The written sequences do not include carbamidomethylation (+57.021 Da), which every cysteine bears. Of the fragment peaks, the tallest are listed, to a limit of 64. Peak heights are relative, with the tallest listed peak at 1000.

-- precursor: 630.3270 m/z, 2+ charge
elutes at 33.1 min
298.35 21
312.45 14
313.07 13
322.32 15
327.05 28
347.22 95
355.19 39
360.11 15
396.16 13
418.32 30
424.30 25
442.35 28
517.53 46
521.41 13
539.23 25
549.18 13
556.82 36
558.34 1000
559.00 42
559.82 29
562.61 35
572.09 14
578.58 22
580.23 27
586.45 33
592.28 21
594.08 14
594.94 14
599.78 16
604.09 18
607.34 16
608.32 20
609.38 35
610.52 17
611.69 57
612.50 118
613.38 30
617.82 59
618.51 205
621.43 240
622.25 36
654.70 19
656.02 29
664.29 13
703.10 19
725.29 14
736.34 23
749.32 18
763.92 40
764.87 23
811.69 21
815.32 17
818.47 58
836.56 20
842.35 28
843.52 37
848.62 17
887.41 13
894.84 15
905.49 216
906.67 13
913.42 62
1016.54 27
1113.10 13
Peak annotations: y3 +SLK at 347.22; y4 +A at 418.32; y8 at 818.47; y9 +S at 905.49; y11(2+) +PI at 558.34; b4 at 355.19; b5 +S at 442.35; b9 at 842.35; b10 +A at 913.42; b5-18 at 424.30; b6-18 at 539.23; p-18(2+) at 621.43; y9+i at 906.67
Best candidate: GSPISDADVASLK - 0.99
PTMs: none; Calculated mass: 1258.6405 Da; Precursor error: -0.8 ppm; Share of listed intensity explained: 56%; Observed mass: 1258.639 Da

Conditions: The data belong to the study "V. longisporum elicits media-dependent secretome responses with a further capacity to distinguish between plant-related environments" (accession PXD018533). Biological source: Verticillium longisporum. Sample conditions: strain: Vl43; material: culture supernatant (exoproteome); medium: simulated xylem medium; time: 4 days in test medium after 4 days pre-culture. Proteolysis: trypsin. MS2 spectra: CID, acquired on LTQ Orbitrap Velos. Expect fragment mass errors of up to 0.5 m/z.